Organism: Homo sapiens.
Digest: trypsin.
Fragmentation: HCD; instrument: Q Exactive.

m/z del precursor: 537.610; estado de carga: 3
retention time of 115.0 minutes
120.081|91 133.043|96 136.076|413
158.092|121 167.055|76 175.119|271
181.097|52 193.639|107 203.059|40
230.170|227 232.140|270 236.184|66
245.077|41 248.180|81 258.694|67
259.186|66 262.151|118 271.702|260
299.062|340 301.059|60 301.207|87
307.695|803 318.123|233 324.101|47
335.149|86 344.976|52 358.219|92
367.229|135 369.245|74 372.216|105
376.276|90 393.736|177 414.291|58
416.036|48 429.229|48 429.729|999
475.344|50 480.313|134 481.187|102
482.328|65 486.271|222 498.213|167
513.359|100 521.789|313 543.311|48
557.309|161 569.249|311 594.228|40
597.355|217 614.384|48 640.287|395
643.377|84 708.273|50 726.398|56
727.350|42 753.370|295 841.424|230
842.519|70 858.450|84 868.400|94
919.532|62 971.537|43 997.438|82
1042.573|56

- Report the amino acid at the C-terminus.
  Arginine, i.e. R.

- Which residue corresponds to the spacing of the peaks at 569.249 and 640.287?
  Delta = 71.038; match: alanine (A) (residue mass 71.037).

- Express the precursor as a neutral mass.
  1609.808 Da [(m/z − 1.00728) × 3].

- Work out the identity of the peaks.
  175.119	y1+ +R
335.149	y2+ +C[Carbamidomethyl]
498.213	y3+ +Y
569.249	y4+ +A
640.287	y5+ +A
753.370	y6+ +L
868.400	y7+ +D
997.438	y8+ +E
193.639	b1++ +[TMT6plex]-R
614.384	b3+ +LD
307.695	b3++
372.216	b4++ +E
858.450	b5+ +D
429.729	b5++
971.537	b6+ +L
486.271	b6++
1042.573	b7+ +A
521.789	b7++
557.309	b8++ +A
158.092	y1-NH3+
318.123	y2-NH3+
481.187	y3-NH3+
482.328	b2-NH3+
597.355	b3-NH3+
726.398	b4-NH3+
841.424	b5-NH3+
245.077	internal DE
324.101	internal YC[Carbamidomethyl]
133.043	C(cam) immonium
136.076	Y immonium
230.170	tag ion

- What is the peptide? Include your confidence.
  [TMT6plex]-RLDEDLAAYC[Carbamidomethyl]R 99%